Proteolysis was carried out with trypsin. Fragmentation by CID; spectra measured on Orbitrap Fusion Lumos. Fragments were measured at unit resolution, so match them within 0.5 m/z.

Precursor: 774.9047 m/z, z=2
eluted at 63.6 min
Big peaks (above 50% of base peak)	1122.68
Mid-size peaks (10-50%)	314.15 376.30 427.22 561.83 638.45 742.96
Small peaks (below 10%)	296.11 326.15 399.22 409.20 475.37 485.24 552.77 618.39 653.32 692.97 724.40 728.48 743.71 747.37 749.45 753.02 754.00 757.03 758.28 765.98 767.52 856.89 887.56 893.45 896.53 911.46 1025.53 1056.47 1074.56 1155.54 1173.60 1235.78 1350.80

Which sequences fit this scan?
TPDLPEEEYVK(tmt)
Confidence in the match: confident

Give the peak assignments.
- 1122.68: y7
- 561.83: y7 2+
- 638.45: y3
- 427.22: b4
- 376.30: y1
- 314.15: b3
- 475.37: y2
- 399.22: a4
- 896.53: y5
- 1173.60: b10
- 765.98: p-H2O 2+
- 767.52: y4
- 618.39: y8 2+
- 724.40: y10 2+
- 409.20: b4-H2O
- 1025.53: y6
- 1235.78: y8
- 911.46: b8
- 1074.56: b9
- 1350.80: y9
- 653.32: b6
- 749.45: y4-H2O
- 893.45: b8-H2O
- 1155.54: b10-H2O
- 296.11: b3-H2O
- 1056.47: b9-H2O

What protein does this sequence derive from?
Telomeric repeat-binding factor 2-interacting protein 1 (TERF2IP, Q9NYB0), residues 230 to 240.

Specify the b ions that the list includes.
b3, b4, b6, b8, b9 and b10.

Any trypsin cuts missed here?
Zero missed sites.

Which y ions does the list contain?
y1, y2, y3, y4, y5, y6, y7, y8, y9 and y10.